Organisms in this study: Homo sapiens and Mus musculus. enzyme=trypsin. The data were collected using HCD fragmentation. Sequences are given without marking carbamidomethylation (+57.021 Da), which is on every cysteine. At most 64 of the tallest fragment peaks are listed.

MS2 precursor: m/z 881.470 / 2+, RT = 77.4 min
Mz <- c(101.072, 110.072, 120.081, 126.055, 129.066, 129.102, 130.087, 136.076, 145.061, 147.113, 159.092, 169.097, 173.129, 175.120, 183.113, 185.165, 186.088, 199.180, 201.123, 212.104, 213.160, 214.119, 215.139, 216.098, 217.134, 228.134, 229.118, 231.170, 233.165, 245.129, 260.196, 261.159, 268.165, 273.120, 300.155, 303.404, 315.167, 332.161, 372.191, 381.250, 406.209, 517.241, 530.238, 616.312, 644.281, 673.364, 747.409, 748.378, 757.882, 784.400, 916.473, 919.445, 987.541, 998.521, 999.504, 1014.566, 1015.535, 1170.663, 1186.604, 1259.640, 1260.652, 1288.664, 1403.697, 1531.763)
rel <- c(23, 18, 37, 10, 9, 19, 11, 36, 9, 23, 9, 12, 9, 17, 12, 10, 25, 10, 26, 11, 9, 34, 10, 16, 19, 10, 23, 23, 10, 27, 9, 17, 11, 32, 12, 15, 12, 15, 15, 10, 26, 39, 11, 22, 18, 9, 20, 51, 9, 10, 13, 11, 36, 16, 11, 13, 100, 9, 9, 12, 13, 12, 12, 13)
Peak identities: 1015.535 -> b9, 748.378 -> b6, 517.241 -> internal-PFSGQ, 120.081 -> immonium F, 136.076 -> immonium Y, 987.541 -> a9, 214.119 -> b2, 273.120 -> internal-SGQ, 101.072 -> immonium Q, 231.170 -> y2, 616.312 -> internal-PFSGQV, 747.409 -> y7, 998.521 -> b9-NH3, 372.191 -> internal-SGQV, 332.161 -> internal-PFS, 1014.566 -> y10, 1260.652 -> b11 iso1, 1531.763 -> b14, 315.167 -> b3, 1259.640 -> b11, 1403.697 -> b13, 268.165 -> internal-PGL, 757.882 -> b14-NH3^2, 1170.663 -> y11, 213.160 -> y2-H2O
Leading candidate: VNTNYRPGLPFSGQVL (almost certain, 99%)
Calculated mass: 1760.9210 Da
Cleavages seen: 8 of 15
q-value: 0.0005
From protein: Pregnancy zone protein (Pzp, Q61838)
Observed mass: 1760.925 Da
Termini: one end was not made by the enzyme
Order taken from the database: V1-N2, N4-Y5, P7-L9, P10-F11, S12-G13, V15-L16